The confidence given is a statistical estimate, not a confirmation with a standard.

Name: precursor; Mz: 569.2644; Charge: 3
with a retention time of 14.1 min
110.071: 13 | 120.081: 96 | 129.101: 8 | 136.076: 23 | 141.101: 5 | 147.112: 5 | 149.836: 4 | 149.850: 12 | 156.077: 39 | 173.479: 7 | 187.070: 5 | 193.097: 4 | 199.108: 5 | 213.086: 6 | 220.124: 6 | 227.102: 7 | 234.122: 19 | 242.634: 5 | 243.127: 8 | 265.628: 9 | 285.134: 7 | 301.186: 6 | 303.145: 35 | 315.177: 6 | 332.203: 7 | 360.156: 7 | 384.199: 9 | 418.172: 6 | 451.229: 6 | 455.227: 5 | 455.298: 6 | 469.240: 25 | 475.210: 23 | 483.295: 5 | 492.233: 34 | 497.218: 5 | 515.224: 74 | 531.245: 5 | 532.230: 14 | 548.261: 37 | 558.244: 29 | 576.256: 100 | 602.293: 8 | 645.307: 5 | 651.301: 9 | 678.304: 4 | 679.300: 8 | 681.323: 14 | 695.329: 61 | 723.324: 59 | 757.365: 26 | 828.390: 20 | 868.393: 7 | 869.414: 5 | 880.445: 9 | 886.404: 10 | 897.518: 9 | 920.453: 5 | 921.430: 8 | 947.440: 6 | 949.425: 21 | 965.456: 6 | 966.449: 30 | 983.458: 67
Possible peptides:
1. RTGC(cam)TFPEK(gg)PDFH	99%
Modified residues: carbamidomethylation on C4 and a diglycine remnant of ubiquitin on K9; Cleavages seen: 10 of 12; Protein: Adenosine kinase (Adk, P55264); Position in protein: 349-361; Organism: Mus musculus; Residues whose order the peaks leave open: R1-G3
Peaks accounted for:
b5: 576.256
imm. F: 120.081
y4: 515.224
y7: 983.458
a6: 695.329
b6: 723.324
y1: 156.077
a5: 548.261
y2: 303.145
y7^2: 492.233
b5-18: 558.244
y5: 757.365
int(PEK(gg)): 469.240
b4: 475.210
b8: 949.425
int(PEK(gg)PDF): 828.390
int(PEK(gg)PD): 681.323
imm. H: 110.071
y6: 886.404
int(K(gg)PDF): 602.293
a8: 921.430
y6-18: 868.393
int(PDF): 360.156
y2-18: 285.134
int(PE): 227.102
b3: 315.177
y3: 418.172
y7-18: 965.456
int(PD): 213.086
int(PEK(gg)-18): 451.229
y4-18: 497.218
int(K(gg)PD): 455.227
int(PE-28): 199.108

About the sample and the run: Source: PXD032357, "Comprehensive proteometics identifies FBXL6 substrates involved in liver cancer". The specimen is from Mus musculus. Sample conditions: material: liver tissue; health: hepatocellular carcinoma. Peptides were generated by digestion with trypsin. Precursors were fragmented using HCD; instrument: Orbitrap Fusion.